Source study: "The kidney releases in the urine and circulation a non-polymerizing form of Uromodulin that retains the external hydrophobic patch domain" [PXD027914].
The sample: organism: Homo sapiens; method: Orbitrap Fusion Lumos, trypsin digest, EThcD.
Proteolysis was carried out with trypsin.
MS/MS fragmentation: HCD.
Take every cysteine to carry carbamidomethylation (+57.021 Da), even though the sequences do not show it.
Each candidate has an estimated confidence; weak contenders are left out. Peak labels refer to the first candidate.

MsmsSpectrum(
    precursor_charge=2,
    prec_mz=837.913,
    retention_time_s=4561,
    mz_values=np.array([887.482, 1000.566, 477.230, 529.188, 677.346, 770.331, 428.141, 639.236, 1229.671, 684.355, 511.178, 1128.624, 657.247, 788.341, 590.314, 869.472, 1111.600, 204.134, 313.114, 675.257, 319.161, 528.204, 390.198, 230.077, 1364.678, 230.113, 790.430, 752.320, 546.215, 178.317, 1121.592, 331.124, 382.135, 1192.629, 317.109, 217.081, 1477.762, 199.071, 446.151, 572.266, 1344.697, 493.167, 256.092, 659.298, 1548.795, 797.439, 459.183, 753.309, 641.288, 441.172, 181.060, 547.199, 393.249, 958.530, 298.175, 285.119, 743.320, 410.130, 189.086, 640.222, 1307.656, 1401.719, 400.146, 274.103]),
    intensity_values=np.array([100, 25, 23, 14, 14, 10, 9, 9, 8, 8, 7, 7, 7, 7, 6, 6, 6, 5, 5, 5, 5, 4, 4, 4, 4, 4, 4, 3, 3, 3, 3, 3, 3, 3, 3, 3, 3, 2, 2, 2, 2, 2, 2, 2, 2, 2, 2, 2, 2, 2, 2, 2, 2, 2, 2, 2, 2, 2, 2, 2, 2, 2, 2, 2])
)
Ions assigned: 204.134 is y2 +GK, 319.161 is y3 +D, 390.198 is y4 +A, 477.230 is y5 +S, 590.314 is y6 +I, 677.346 is y7 +S, 790.430 is y8 +L, 887.482 is y9 +P, 1000.566 is y10 +L, 1128.624 is y11 +Q, 1229.671 is y12 +T, 1344.697 is y13 +D, 1401.719 is y14 +G, 217.081 is b2 +ES, 274.103 is b3 +G, 331.124 is b4 +G, 446.151 is b5 +D, 547.199 is b6 +T, 675.257 is b7 +Q, 788.341 is b8 +L, 869.472 is y9-H2O, 1111.600 is y11-NH3, 199.071 is b2-H2O, 256.092 is b3-H2O, 313.114 is b4-H2O, 428.141 is b5-H2O, 529.188 is b6-H2O, 657.247 is b7-H2O, 770.331 is b8-H2O, 189.086 is a2, 230.077 is int(GGD), 230.113 is int(TQ), 298.175 is int(PLS), 317.109 is int(SGGD)
What it could be: {"ESGGDTQLPLSISADGK": "99%"}
Bond coverage: 14 of 16
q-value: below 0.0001